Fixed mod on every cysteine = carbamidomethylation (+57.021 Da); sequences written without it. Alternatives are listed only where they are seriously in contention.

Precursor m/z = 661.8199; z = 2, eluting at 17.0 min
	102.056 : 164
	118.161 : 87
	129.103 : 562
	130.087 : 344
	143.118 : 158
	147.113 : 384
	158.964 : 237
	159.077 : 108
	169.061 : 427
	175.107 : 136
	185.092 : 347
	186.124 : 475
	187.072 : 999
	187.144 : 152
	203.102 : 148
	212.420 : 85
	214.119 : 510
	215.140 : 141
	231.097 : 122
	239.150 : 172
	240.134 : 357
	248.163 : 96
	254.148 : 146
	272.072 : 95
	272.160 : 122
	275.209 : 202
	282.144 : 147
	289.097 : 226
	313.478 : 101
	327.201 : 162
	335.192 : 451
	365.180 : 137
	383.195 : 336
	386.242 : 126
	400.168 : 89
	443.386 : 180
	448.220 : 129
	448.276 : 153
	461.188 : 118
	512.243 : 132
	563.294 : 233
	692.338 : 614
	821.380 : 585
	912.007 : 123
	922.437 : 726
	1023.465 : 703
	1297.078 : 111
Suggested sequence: EGLTTEECQKK (confident, 99%)
Monoisotopic mass: 1321.6184 Da; Mass error: +5.2 ppm; Bond coverage: 8 of 10; Measured neutral mass: 1321.625 Da
Annotation:
	102.056 : 164 a1
	118.161 : 87 unassigned
	129.103 : 562 y1-H2O
	130.087 : 344 y1-NH3
	143.118 : 158 unassigned
	147.113 : 384 y1
	158.964 : 237 unassigned
	159.077 : 108 a2
	169.061 : 427 b2-H2O
	175.107 : 136 internal TT-CO
	185.092 : 347 internal TT-H2O
	186.124 : 475 unassigned
	187.072 : 999 b2
	187.144 : 152 internal LT-CO
	203.102 : 148 internal TT
	212.420 : 85 unassigned
	214.119 : 510 unassigned
	215.140 : 141 internal LT
	231.097 : 122 internal TE
	239.150 : 172 unassigned
	240.134 : 357 unassigned
	248.163 : 96 unassigned
	254.148 : 146 unassigned
	272.072 : 95 unassigned
	272.160 : 122 a3
	275.209 : 202 y2
	282.144 : 147 b3-H2O
	289.097 : 226 internal CQ
	313.478 : 101 unassigned
	327.201 : 162 unassigned
	335.192 : 451 unassigned
	365.180 : 137 unassigned
	383.195 : 336 b4-H2O
	386.242 : 126 y3-NH3
	400.168 : 89 unassigned
	443.386 : 180 unassigned
	448.220 : 129 unassigned
	448.276 : 153 unassigned
	461.188 : 118 internal TTEE
	512.243 : 132 y8(2+)
	563.294 : 233 y4
	692.338 : 614 y5
	821.380 : 585 y6
	912.007 : 123 unassigned
	922.437 : 726 y7
	1023.465 : 703 y8
	1297.078 : 111 unassigned

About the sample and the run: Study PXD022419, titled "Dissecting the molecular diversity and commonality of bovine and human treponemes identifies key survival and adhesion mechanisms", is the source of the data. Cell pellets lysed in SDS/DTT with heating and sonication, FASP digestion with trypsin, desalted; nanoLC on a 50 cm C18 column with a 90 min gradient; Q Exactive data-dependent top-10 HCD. Experimental condition: material: cell pellet. Digestion was done with trypsin. Instrument: Q Exactive.